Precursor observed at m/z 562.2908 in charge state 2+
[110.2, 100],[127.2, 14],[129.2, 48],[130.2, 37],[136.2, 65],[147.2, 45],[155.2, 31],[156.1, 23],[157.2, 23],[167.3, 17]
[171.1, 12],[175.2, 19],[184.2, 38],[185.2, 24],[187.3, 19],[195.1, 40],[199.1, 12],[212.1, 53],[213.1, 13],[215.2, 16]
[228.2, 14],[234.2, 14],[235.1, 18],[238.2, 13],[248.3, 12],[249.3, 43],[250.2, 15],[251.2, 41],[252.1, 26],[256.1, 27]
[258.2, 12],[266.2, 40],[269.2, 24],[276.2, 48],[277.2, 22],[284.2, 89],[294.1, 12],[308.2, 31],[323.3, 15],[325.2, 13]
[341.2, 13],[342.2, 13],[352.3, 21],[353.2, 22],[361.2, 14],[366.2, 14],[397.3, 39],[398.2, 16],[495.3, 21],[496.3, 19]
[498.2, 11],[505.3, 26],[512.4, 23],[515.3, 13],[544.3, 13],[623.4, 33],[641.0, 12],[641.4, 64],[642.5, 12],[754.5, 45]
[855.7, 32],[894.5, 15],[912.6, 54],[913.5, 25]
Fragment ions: 147.2 -> y1, 284.2 -> y2, 397.3 -> y3, 512.4 -> y4, 641.4 -> y5, 754.5 -> y6, 855.7 -> y7, 912.6 -> y8, 505.3 -> y9++, 212.1 -> b2, 269.2 -> b3, 129.2 -> y1-H2O, 266.2 -> y2-H2O, 495.3 -> y4-NH3, 195.1 -> b2-NH3, 251.2 -> b3-H2O, 352.3 -> b4-H2O, 353.2 -> b4-NH3, 184.2 -> a2, 342.2 -> a4, 110.2 -> immonium H, 642.5 -> y5 isotope, 913.5 -> y8 isotope
Match: NPGTIEDLHK (0.99)
Matched intensity: 52%
Cleavages seen: 9 of 9
Organism: Apis mellifera
Measured neutral mass: 1122.567 Da
Residues whose order the peaks leave open: none

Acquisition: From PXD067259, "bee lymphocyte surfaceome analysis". Derived from Apis mellifera. The sample: material: hemocytes; extract: cell-surface tryptic shaving peptides. Protease for the digest: trypsin. Recorded with HCD fragmentation (instrument: Orbitrap Exploris 240). Fragment tolerance: 0.5 m/z.